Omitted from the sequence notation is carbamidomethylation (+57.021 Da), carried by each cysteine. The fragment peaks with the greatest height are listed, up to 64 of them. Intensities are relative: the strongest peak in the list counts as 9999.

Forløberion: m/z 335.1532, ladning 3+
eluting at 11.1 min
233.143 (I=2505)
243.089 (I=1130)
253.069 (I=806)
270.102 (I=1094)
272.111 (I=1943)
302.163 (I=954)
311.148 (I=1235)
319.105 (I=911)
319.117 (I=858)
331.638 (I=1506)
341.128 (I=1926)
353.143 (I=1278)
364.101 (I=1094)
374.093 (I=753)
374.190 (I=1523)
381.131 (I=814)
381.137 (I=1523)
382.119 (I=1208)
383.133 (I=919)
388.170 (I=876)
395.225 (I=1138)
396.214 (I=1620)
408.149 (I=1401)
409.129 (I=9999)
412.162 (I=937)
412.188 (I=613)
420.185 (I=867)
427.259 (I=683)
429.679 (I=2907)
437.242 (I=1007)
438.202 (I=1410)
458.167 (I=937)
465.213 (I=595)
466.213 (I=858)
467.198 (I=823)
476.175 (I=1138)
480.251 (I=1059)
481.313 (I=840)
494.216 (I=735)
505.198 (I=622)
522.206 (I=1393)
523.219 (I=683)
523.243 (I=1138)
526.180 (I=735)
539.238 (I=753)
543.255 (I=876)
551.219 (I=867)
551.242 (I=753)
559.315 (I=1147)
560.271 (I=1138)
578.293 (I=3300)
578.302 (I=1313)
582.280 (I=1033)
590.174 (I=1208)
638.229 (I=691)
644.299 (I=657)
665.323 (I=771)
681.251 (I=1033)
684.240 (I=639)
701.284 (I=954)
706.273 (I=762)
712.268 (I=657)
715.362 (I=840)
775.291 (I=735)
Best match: QCHICGTK
Posterior probability: 90%
Theoretical neutral mass: 1002.4375 Da; Precursor mass error: +0.2 ppm; Share of listed intensity explained: 33%; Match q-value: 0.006; Protein match: Phospholipase D-like domain-containing protein (NEF87_000212, A0ABY6HNF3); Protein positions: 276-283; Taxon: Candidatus Lokiarchaeum; Neutral mass: 1002.438 Da; Residues whose order the peaks leave open: C5-K8
What each peak is:
  319.105 int CGT
  341.128 b5-H2O^2+
  408.149 b3-H2O
  409.129 b3-NH3
  429.679 y7-NH3^2+
  438.202 y7^2+
  465.213 y4
  522.206 b4-NH3
  539.238 b4
  578.293 y5
  681.251 b5-H2O
  715.362 y6

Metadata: organism=Candidatus Lokiarchaeum ossiferum. Experimental condition: material: formaldehyde-crosslinked cell lysate; treatment: anti-Lokiactin antibody pull-down; extract: immunoprecipitation, on-bead digest. The sample was digested using trypsin. Data were collected on timsTOF HT.